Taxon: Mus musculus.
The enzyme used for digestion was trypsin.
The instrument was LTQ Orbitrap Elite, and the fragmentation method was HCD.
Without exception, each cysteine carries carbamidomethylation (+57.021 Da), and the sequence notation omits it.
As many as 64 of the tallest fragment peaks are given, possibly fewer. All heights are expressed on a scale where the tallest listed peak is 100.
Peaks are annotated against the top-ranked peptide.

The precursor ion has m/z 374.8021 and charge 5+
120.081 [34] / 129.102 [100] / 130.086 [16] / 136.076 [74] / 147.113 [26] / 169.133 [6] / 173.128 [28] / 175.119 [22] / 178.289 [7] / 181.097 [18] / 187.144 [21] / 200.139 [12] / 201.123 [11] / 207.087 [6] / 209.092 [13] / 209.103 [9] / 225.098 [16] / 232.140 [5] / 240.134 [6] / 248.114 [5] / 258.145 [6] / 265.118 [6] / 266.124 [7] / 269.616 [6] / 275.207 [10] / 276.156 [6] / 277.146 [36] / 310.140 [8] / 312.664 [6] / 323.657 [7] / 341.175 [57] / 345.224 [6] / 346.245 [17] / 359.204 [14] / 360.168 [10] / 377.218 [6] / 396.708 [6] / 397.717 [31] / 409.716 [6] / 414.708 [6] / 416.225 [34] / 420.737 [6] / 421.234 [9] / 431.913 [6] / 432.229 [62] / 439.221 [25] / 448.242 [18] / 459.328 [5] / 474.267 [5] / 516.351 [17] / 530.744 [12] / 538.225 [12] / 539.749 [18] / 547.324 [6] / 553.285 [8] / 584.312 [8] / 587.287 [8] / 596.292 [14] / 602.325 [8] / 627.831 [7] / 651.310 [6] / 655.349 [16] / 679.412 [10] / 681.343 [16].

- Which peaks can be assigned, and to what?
  y1 at 147.113, y2 at 275.207, y3 at 346.245, y4 at 459.328, y5 at 516.351, y6 at 679.412, b2 at 225.098, b5^3 at 181.097, b10^2 at 539.749, b10^3 at 360.168, b11^2 at 596.292, y1-18 at 129.102, y1-17 at 130.086, b2-18 at 207.087, b10-18^2 at 530.744, b11-18^2 at 587.287, PSHTD internal at 538.225, PSHTDI internal at 651.310, imm. Y at 136.076

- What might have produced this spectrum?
  1. HSTSKPSHTDIYGLAKK, 99%

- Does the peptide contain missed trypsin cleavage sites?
  1 skipped, after K16.

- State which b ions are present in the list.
  b2, b5, b10 and b11.

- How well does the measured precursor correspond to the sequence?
  Using the theoretical m/z of 374.8022, one obtains an error of -0.2 ppm.

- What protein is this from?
  Ceramide synthase 3 (Cers3, Q1A3B0), residues 89 to 105.